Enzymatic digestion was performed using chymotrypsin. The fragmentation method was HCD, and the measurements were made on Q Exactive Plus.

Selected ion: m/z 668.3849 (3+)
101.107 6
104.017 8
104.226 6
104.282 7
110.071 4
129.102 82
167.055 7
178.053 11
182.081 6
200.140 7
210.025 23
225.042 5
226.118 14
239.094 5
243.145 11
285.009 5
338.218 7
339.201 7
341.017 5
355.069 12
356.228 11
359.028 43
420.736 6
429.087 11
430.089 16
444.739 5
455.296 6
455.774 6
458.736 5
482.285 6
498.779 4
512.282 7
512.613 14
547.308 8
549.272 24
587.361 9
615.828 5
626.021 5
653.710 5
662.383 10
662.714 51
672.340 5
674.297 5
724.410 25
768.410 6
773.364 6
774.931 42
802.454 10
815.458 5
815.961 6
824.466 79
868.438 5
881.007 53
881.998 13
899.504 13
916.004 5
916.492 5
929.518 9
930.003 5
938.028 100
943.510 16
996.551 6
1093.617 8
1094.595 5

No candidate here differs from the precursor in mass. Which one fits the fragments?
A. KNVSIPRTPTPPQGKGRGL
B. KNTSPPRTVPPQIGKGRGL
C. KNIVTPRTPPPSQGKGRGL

C, peptide KNIVTPRTPPPSQGKGRGL. Ion types: b and y; matched: 4 for A, 4 for B and 16 for C.

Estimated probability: 99%
Peak identities: a(1)+ 101.107, b(2)-NH3+ 226.118, b(2)+ 243.145, b(3)-H2O+ 338.218, b(3)-NH3+ 339.201, b(3)+ 356.228, b(4)+ 455.296, b(8)++ 455.774, y(10)++ 498.779, y(11)++ 547.308, y(6)+ 587.361, parent-H2O+++ 662.383, parent-NH3+++ 662.714, y(14)++ 724.410, y(15)++ 774.931, y(8)+ 802.454, y(16)-H2O++ 815.458, y(16)-H2O++ M+1 815.961, y(16)++ 824.466, y(17)++ 881.007, y(9)+ 899.504, y(18)-NH3++ 929.518, y(18)++ 938.028, y(10)+ 996.551, y(11)+ 1093.617